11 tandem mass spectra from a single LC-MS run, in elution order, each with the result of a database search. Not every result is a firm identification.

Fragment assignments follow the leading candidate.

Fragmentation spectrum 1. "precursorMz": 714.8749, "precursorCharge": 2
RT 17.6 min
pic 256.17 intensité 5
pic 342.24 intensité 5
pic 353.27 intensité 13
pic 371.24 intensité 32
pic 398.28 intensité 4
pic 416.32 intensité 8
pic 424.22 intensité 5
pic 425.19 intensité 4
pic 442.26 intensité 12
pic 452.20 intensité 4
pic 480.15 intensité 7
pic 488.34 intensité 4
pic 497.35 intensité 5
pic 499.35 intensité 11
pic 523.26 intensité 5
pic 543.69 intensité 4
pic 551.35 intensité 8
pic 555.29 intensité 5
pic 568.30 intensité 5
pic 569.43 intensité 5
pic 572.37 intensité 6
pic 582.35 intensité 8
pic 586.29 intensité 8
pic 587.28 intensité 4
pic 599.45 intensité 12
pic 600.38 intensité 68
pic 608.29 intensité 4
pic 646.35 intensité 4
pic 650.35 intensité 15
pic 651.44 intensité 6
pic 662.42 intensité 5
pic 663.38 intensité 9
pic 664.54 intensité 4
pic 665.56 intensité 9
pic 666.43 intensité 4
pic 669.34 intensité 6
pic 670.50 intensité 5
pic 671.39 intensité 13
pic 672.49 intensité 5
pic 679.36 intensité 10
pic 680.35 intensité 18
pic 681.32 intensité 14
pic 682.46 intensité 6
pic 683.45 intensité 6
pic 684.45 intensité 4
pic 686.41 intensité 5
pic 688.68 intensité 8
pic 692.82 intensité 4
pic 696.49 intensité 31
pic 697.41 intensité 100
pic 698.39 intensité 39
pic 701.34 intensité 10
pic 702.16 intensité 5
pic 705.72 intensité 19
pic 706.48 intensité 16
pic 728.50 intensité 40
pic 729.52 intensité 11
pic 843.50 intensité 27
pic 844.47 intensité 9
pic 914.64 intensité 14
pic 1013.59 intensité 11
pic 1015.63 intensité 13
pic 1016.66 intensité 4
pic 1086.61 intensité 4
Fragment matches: 416.32 = y4 | 572.37 = y5 +R | 671.39 = y6 +V | 728.50 = y7 +G | 843.50 = y8 +N[Deamidated] | 914.64 = y9 +A | 1015.63 = y10 +T | 1086.61 = y11 +A | 665.56 = y13²⁺ +NE | 586.29 = b6 | 701.34 = b7 +N[Deamidated] | 1013.59 = b10 +GVR | 398.28 = y4-H2O | 555.29 = y5-NH3 | 599.45 = y12-H2O²⁺ | 497.35 = b5-H2O | 568.30 = b6-H2O | 587.28 = b6 isotope | 672.49 = y6 isotope | 702.16 = b7 isotope | 729.52 = y7 isotope | 844.47 = y8 isotope | 1016.66 = y10 isotope
Likeliest peptide: VNEATAN[Deamidated]GVRPATK (near certain, 99%)
Modifications: deamidation on N7; Precursor error: -1.1 ppm

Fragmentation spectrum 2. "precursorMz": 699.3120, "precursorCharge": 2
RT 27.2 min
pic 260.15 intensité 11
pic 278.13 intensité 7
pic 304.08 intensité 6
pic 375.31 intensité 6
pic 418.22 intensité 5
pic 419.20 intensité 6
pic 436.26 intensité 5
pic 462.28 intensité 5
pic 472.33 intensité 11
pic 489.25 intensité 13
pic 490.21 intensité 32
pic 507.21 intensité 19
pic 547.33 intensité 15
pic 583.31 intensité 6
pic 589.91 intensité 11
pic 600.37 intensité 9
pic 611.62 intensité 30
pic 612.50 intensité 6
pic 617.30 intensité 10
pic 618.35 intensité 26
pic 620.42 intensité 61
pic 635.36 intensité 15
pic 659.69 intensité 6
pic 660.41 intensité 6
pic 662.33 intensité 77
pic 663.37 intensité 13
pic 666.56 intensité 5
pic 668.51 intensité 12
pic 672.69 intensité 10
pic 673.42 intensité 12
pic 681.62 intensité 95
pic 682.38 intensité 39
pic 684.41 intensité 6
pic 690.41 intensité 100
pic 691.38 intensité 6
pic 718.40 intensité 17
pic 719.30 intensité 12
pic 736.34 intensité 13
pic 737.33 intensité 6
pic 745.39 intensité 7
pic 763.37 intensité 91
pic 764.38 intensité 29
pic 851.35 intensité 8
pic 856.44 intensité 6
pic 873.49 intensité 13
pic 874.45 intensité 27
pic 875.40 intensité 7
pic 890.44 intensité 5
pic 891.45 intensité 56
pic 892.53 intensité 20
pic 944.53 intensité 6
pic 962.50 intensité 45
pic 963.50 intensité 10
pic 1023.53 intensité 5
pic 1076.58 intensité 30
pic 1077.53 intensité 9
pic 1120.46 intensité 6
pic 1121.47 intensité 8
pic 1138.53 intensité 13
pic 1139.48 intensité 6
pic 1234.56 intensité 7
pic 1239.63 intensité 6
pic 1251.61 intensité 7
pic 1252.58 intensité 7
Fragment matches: 260.15 = y2 +LK | 375.31 = y3 +D | 547.33 = y5 +GD | 662.33 = y6 +N[Deamidated] | 763.37 = y7 +T | 891.45 = y8 +Q | 962.50 = y9 +A | 1076.58 = y10 +N | 1239.63 = y11 +Y | 620.42 = y11²⁺ | 436.26 = b4 | 507.21 = b5 +A | 635.36 = b6 +Q | 736.34 = b7 +T | 851.35 = b8 +N[Deamidated] | 1023.53 = b10 +GD | 1138.53 = b11 +D | 1251.61 = b12 +L | 472.33 = y4-H2O | 745.39 = y7-H2O | 873.49 = y8-H2O | 874.45 = y8-NH3 | 944.53 = y9-H2O | 304.08 = b3-H2O | 418.22 = b4-H2O | 419.20 = b4-NH3 | 489.25 = b5-H2O | 617.30 = b6-H2O | 618.35 = b6-NH3 | 718.40 = b7-H2O | 890.44 = b9-H2O | 1120.46 = b11-H2O | 1121.47 = b11-NH3 | 1234.56 = b12-NH3 | 490.21 = y4 or b5-NH3 | 690.41 = parent-H2O²⁺ | 663.37 = y6 isotope | 737.33 = b7 isotope | 764.38 = y7 isotope | 875.40 = y8-NH3 isotope | 892.53 = y8 isotope | 963.50 = y9 isotope | 1077.53 = y10 isotope | 1139.48 = b11 isotope | 1252.58 = b12 isotope
Likeliest peptide: GTYNAQTN[Deamidated]GDDLK (near certain, 99%)
Modifications: deamidation on N8; Precursor error: -0.9 ppm

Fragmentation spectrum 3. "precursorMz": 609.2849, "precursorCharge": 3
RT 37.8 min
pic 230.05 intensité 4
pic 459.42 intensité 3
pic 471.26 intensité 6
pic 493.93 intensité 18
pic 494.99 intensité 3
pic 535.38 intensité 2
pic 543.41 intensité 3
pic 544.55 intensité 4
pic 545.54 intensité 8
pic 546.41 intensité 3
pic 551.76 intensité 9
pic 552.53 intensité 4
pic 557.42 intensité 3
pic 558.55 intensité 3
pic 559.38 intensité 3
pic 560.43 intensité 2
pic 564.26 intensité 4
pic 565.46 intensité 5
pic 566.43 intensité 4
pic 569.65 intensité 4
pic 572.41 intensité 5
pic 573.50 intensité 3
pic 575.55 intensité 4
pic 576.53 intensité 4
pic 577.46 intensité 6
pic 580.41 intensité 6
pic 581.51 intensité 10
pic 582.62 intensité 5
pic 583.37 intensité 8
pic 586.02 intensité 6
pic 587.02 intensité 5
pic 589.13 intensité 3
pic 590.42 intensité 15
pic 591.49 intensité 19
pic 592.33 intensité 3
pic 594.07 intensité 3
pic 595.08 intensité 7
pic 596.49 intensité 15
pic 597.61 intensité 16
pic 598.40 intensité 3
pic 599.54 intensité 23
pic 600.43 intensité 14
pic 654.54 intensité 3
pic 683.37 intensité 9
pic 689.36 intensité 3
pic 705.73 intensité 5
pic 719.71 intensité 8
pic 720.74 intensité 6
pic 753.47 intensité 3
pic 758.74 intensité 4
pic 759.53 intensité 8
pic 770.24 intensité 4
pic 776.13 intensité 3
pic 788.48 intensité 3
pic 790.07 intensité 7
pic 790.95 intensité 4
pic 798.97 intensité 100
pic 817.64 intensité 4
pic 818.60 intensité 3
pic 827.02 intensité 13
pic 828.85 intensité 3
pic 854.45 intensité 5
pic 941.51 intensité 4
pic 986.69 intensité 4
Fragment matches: 689.36 = y6 | 597.61 = y10²⁺ | 798.97 = y14²⁺ | 230.05 = b2 +TQ
Likeliest peptide: TQGETDYLNN[Deamidated]EIGKDK (long shot, 35%) or TQGETDYLN[Deamidated]NEIGKDK (long shot, 25%)
The site of the modification is ambiguous.

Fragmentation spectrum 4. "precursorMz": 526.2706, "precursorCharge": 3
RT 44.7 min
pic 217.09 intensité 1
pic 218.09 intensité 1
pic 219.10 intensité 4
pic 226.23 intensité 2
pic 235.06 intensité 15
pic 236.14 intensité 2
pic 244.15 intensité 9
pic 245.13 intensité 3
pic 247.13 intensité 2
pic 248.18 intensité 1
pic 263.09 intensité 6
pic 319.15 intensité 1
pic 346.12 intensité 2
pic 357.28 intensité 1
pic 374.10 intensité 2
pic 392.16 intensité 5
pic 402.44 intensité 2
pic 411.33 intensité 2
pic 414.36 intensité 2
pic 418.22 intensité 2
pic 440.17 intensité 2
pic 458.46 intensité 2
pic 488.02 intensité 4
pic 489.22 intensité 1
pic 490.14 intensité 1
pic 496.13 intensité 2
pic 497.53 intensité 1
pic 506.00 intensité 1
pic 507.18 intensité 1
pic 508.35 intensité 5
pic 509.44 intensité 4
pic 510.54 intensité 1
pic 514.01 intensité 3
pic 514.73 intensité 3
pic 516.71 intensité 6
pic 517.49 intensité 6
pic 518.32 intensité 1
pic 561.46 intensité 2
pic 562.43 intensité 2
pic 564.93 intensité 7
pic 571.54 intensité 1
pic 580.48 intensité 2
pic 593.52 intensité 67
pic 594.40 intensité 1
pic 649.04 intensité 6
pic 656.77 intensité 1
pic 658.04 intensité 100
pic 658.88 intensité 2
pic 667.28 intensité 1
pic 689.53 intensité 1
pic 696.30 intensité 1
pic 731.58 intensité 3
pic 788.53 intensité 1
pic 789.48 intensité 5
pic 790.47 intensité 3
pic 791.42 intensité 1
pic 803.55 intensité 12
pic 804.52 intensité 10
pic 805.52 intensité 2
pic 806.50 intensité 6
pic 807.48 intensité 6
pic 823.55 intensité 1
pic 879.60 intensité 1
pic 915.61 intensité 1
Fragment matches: 418.22 = y4 | 564.93 = y11²⁺ | 593.52 = y12²⁺ +G | 658.04 = y13²⁺ +E | 263.09 = b2 +N[Deamidated]F | 392.16 = b3 +E | 244.15 = y2-H2O | 235.06 = a2
Likeliest peptide: N[Deamidated]FEGGRPSSIIVGDK (very likely, 95%)
Modifications: deamidation on N1; Precursor error: +0.4 ppm

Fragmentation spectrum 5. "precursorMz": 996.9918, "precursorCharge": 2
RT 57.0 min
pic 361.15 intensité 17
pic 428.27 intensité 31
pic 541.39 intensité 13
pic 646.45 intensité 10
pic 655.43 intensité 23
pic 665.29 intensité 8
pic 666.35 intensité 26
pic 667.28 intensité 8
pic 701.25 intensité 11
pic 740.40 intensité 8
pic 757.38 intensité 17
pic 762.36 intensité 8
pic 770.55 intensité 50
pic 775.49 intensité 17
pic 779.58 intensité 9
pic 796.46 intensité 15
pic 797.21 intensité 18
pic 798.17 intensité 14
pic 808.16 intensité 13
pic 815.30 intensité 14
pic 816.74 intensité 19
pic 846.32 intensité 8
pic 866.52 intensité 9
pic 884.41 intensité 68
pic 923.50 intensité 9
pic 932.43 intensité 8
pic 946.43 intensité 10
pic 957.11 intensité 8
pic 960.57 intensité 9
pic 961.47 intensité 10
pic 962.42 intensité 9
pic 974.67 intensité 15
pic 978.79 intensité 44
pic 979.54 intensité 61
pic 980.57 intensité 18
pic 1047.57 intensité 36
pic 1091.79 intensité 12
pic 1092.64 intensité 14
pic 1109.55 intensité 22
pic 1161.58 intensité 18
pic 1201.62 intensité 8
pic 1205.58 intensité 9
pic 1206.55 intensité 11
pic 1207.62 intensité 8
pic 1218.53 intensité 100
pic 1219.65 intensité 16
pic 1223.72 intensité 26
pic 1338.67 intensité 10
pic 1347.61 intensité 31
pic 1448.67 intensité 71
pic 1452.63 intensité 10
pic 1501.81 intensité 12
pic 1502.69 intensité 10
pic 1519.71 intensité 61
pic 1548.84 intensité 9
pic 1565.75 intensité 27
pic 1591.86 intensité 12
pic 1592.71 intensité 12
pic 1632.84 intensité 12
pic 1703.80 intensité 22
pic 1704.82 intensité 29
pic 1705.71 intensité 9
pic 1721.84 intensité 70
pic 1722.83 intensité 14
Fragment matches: 428.27 = y4 | 541.39 = y5 +I | 655.43 = y6 +N | 770.55 = y7 +N[Deamidated] | 884.41 = y8 +N | 1047.57 = y9 +Y | 1161.58 = y10 +N | 1218.53 = y11 +G | 1347.61 = y12 +E | 1448.67 = y13 +T | 1519.71 = y14 +A | 1632.84 = y15 +I | 923.50 = y17²⁺ +NV | 361.15 = b3 +FNV | 646.45 = b6 +IAT | 775.49 = b7 +E | 946.43 = b9 +GN | 1109.55 = b10 +Y | 1223.72 = b11 +N | 1338.67 = b12 +N[Deamidated] | 1452.63 = b13 +N | 1565.75 = b14 +I | 1721.84 = b16 +GV | 1201.62 = y11-NH3 | 665.29 = y12-H2O²⁺ | 757.38 = b7-H2O | 1205.58 = b11-H2O | 1206.55 = b11-NH3 | 1703.80 = b16-H2O | 1704.82 = b16-NH3 | 866.52 = y16²⁺ or y8-H2O | 1207.62 = b11-NH3 isotope | 1219.65 = y11 isotope | 1705.71 = b16-NH3 isotope | 1722.83 = b16 isotope
Likeliest peptide: FNVIATEGNYNN[Deamidated]NIGVPR (very likely, 95%)
Modifications: deamidation on N12; Precursor error: -0.5 ppm

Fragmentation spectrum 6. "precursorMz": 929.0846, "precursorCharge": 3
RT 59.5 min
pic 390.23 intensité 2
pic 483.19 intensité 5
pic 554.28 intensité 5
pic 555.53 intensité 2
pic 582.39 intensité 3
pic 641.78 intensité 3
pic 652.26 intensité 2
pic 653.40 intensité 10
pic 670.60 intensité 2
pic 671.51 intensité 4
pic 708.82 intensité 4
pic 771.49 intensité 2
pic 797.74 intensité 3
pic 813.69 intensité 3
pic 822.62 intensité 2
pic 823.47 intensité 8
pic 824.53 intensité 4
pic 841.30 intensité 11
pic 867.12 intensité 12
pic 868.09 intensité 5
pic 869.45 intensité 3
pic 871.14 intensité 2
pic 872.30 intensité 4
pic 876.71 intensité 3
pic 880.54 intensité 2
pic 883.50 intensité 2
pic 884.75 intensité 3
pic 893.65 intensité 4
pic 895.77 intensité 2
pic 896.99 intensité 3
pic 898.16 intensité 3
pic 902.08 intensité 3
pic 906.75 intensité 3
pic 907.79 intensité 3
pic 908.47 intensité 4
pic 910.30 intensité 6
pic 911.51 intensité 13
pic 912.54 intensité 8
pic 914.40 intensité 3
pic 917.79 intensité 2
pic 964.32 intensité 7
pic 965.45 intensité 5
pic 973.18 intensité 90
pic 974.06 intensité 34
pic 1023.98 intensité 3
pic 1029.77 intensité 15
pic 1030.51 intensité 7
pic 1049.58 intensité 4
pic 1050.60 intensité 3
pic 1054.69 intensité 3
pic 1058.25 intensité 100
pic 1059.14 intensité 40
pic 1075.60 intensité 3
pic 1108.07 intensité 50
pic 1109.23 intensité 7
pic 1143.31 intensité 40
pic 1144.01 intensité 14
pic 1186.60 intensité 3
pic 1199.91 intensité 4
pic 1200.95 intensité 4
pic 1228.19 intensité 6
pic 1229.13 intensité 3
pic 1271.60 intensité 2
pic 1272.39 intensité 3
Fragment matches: 1030.51 = y10 | 867.12 = y17²⁺ | 973.18 = y19²⁺ +PD | 1029.77 = y20²⁺ +L | 1058.25 = y21²⁺ +G | 1108.07 = y22²⁺ +V | 1143.31 = y23²⁺ +A | 483.19 = b6-NH3 | 653.40 = b8-NH3 | 823.47 = b10-NH3 | 824.53 = b10-NH3 isotope
Likeliest peptide: GNASGLAVGLPDGQMGNSEVGHMN[Deamidated]MGAGR (likely, 70%)

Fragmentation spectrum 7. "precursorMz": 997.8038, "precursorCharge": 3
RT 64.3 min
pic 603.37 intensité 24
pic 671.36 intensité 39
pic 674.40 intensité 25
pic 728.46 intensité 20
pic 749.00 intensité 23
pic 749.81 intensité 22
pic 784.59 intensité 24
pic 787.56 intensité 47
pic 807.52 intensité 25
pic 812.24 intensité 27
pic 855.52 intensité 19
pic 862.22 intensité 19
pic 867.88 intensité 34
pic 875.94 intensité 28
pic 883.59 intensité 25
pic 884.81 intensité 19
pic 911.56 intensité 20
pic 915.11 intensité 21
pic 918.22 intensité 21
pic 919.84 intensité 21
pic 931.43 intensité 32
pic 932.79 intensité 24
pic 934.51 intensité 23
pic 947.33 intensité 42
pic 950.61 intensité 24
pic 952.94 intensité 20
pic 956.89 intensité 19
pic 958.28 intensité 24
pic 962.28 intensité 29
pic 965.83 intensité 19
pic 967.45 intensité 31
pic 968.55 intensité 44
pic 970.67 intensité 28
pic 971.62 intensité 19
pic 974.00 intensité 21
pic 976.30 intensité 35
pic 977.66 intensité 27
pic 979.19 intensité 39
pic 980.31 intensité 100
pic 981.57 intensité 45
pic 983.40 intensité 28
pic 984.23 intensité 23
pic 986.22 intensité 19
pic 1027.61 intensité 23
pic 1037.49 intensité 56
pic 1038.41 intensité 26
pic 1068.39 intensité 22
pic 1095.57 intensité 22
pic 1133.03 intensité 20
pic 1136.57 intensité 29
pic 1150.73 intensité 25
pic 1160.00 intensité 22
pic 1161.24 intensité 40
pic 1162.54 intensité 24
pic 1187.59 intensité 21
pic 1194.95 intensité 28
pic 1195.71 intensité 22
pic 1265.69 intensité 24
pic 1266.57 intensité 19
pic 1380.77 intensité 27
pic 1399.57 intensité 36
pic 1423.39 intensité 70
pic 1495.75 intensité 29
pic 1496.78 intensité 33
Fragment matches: 603.37 = y5 | 674.40 = y6 +A | 787.56 = y7 +I | 950.61 = y8 +Y | 1037.49 = y9 +S | 1136.57 = y10 +V | 1380.77 = y12 +Q[Deamidated]D | 968.55 = y18²⁺ | 1133.03 = y21²⁺ +QNS | 855.52 = b8 | 1194.95 = b23²⁺ | 1423.39 = b27²⁺ | 1095.57 = b11-H2O | 1150.73 = b22-H2O²⁺ | 1038.41 = y9 isotope
Likeliest peptide: NVNNDAVQNSGDGLNVQ[Deamidated]DVSYIANENVK (long shot, 35%) or NVNNDAVQNSGDGLN[Deamidated]VQDVSYIANENVK (long shot, 20%) or N[Deamidated]VNNDAVQNSGDGLNVQDVSYIANENVK (long shot, 10%) or NVNN[Deamidated]DAVQNSGDGLNVQDVSYIANENVK (long shot, 5%)
The site of the modification is ambiguous.

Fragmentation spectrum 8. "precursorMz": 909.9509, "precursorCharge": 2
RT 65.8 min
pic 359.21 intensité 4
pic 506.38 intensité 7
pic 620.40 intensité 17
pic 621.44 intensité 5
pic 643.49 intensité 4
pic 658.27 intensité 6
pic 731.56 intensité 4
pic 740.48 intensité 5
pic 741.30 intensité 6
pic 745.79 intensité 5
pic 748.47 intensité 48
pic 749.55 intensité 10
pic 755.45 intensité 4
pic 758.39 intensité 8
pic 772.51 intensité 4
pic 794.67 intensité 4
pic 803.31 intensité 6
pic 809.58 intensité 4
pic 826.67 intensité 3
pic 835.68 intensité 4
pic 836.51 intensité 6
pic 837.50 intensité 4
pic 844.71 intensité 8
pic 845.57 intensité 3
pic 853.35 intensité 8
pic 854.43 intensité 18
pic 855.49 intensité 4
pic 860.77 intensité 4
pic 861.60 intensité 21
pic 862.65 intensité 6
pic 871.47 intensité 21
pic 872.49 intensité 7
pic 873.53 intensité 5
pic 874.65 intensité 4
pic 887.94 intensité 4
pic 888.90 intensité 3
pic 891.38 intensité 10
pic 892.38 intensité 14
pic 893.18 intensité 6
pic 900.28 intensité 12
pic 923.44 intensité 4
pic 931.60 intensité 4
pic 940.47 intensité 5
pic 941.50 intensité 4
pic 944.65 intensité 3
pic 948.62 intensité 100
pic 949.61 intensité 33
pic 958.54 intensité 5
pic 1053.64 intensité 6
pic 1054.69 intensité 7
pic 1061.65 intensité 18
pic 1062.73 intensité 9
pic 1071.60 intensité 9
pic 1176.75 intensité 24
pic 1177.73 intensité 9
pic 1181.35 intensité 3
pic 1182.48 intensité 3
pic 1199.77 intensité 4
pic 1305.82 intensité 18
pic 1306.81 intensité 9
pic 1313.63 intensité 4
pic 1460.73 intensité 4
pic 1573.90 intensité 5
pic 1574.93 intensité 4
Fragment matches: 359.21 = y3 +IAR | 506.38 = y4 +F | 620.40 = y5 +N | 748.47 = y6 +Q | 861.60 = y7 +I | 948.62 = y8 +S | 1061.65 = y9 +I | 1176.75 = y10 +D | 1305.82 = y11 +E | 643.49 = b6 | 758.39 = b7 +D | 871.47 = b8 +I | 958.54 = b9 +S | 1071.60 = b10 +I | 1199.77 = b11 +Q | 1313.63 = b12 +N | 1460.73 = b13 +F | 1573.90 = b14 +I | 731.56 = y6-NH3 | 931.60 = y8-NH3 | 740.48 = b7-H2O | 741.30 = b7-NH3 | 854.43 = b8-NH3 | 940.47 = b9-H2O | 1053.64 = b10-H2O | 1054.69 = b10-NH3 | 621.44 = y5 isotope | 749.55 = y6 isotope | 855.49 = b8-NH3 isotope | 862.65 = y7 isotope | 872.49 = b8 isotope | 949.61 = y8 isotope | 1062.73 = y9 isotope | 1177.73 = y10 isotope | 1306.81 = y11 isotope | 1574.93 = b14 isotope
Likeliest peptide: VNN[Deamidated]GQEDISIQNFIAR (very likely, 85%) or VN[Deamidated]NGQEDISIQNFIAR (long shot, 10%)
The site of the modification is ambiguous.
Modifications: deamidation on N3; Precursor error: -1.9 ppm

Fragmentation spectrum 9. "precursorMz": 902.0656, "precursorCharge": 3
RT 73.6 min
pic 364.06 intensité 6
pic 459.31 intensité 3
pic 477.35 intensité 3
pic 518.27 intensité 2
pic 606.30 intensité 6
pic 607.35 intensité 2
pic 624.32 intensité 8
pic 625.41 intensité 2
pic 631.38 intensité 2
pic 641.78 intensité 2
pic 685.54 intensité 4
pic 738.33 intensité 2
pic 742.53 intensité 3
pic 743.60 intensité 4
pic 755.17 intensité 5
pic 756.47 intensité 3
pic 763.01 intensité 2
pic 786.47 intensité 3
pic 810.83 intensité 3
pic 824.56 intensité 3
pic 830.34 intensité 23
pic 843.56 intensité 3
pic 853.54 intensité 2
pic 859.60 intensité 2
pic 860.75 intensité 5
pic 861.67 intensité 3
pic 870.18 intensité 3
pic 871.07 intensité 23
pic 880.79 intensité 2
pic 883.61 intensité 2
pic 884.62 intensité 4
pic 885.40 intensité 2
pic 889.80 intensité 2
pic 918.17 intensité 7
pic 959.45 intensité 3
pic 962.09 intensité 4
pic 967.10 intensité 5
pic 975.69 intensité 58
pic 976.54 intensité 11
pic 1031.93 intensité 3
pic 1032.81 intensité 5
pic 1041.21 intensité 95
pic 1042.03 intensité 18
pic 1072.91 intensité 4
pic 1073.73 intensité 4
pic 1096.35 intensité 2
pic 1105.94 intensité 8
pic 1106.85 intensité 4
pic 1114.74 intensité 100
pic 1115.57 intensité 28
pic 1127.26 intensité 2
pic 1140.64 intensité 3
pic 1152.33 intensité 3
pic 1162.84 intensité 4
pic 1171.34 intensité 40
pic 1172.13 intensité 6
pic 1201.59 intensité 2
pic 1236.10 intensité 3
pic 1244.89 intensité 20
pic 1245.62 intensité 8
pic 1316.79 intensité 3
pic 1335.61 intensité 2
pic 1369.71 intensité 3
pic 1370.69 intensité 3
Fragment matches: 1369.71 = y11 | 975.69 = y16²⁺ | 1041.21 = y17²⁺ +M | 1114.74 = y18²⁺ +F | 1171.34 = y19²⁺ +L | 1244.89 = y20²⁺ +F | 364.06 = b3 +SEF | 477.35 = b4 +L | 624.32 = b5 +F | 755.17 = b6 +M | 870.18 = b7 +N[Deamidated] | 1335.61 = b11 | 830.34 = y20³⁺ or b14-NH3²⁺ | 1105.94 = y18-NH3²⁺ or y18-H2O²⁺ | 625.41 = b5 isotope | 1370.69 = y11 isotope
Likeliest peptide: SEFLFMN[Deamidated]NTHLPNEDEQFEAYK (long shot, 30%) or SEFLFMNNTHLPNEDEQ[Deamidated]FEAYK (long shot, 25%) or SEFLFMNNTHLPN[Deamidated]EDEQFEAYK (long shot, 15%) or SEFLFMNN[Deamidated]THLPNEDEQFEAYK (long shot, 10%)
The site of the modification is ambiguous.

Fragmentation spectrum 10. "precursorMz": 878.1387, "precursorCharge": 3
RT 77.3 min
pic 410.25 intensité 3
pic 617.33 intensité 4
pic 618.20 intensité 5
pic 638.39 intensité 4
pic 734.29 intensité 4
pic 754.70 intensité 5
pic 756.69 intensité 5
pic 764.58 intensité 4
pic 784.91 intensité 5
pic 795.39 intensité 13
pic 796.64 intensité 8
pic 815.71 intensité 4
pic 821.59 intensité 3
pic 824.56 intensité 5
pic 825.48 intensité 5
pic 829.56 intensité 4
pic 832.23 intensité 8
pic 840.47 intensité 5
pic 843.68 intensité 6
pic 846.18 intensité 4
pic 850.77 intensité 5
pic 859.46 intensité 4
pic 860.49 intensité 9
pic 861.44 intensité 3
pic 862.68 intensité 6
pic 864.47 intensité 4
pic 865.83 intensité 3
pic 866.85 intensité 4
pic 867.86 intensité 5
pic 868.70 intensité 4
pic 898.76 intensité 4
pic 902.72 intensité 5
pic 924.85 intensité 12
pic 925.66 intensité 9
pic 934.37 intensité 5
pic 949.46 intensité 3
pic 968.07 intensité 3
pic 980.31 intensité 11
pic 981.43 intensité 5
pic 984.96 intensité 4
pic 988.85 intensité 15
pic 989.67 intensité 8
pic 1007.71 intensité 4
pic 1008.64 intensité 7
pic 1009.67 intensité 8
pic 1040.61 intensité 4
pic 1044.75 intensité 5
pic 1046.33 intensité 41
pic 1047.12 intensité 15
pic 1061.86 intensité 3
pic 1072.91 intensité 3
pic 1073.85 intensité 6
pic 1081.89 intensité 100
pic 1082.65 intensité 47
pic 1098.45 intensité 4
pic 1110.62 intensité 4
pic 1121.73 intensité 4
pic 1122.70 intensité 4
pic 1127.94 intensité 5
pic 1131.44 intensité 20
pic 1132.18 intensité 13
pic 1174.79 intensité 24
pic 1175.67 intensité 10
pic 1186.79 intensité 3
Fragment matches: 1009.67 = y10 | 832.23 = y16²⁺ | 924.85 = y18²⁺ +NA | 988.85 = y19²⁺ +Q | 1046.33 = y20²⁺ +D | 1081.89 = y21²⁺ +A | 1131.44 = y22²⁺ +V | 1040.61 = b11 | 980.31 = y19-H2O²⁺ | 638.39 = b7-H2O
Likeliest peptide: LGLSVADQNAAIDELIALHN[Deamidated]AAGNLK (toss-up, 45%) or LGLSVADQNAAIDELIALHNAAGN[Deamidated]LK (toss-up, 45%)
The site of the modification is ambiguous.

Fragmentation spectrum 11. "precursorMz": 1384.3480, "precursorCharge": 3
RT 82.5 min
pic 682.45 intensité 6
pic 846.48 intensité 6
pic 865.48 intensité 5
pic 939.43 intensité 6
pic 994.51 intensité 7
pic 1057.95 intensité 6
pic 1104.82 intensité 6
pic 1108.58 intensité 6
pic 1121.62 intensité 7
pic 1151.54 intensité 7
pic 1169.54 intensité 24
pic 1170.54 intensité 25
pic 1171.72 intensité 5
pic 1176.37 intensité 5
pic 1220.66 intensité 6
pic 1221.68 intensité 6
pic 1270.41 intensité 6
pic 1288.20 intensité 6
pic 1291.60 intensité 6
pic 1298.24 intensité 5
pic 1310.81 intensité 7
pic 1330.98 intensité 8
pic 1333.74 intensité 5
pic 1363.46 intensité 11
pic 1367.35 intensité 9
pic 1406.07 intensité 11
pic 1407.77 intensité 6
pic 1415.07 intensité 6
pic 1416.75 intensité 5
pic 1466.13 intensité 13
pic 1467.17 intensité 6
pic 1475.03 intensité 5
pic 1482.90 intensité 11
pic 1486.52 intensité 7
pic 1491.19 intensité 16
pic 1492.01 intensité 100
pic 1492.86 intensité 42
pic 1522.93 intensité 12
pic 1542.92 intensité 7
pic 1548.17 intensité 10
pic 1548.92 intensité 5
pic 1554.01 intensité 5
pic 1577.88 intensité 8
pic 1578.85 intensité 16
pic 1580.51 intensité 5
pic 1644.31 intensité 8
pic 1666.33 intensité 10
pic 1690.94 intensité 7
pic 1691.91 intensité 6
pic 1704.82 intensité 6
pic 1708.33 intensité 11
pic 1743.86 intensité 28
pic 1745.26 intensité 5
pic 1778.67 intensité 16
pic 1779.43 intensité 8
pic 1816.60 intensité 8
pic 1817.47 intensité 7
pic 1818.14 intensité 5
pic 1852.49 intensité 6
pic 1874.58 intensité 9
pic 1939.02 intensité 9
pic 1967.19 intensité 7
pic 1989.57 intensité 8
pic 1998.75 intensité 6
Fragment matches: 865.48 = y7 | 994.51 = y8 +E | 1220.66 = y10 +IL | 1578.85 = y13 +GN[Deamidated]W | 846.48 = y14²⁺ +L | 1492.01 = y25²⁺ | 1548.17 = y26²⁺ +I | 1778.67 = y30²⁺ | 1169.54 = b10 | 1466.13 = b25²⁺ | 1522.93 = b26²⁺ +I | 1482.90 = y25-H2O²⁺ | 1221.68 = b21-H2O²⁺
Likeliest peptide: YGEVM[Oxidation]PDTFIPLLENDSVFFELGN[Deamidated]WILEQAFNETR (toss-up, 50%) or YGEVM[Oxidation]PDTFIPLLEN[Deamidated]DSVFFELGNWILEQAFNETR (long shot, 30%) or YGEVM[Oxidation]PDTFIPLLENDSVFFELGNWILEQAFNETR as its M+1 isotope (long shot, 10%)
Either deamidation, or the instrument picked a heavier isotope.

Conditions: Conditions of this sample: medium: YCFA medium. Enzymatic digestion was performed using trypsin. Fragmentation by CID. Expect fragment mass errors of up to 0.5 m/z.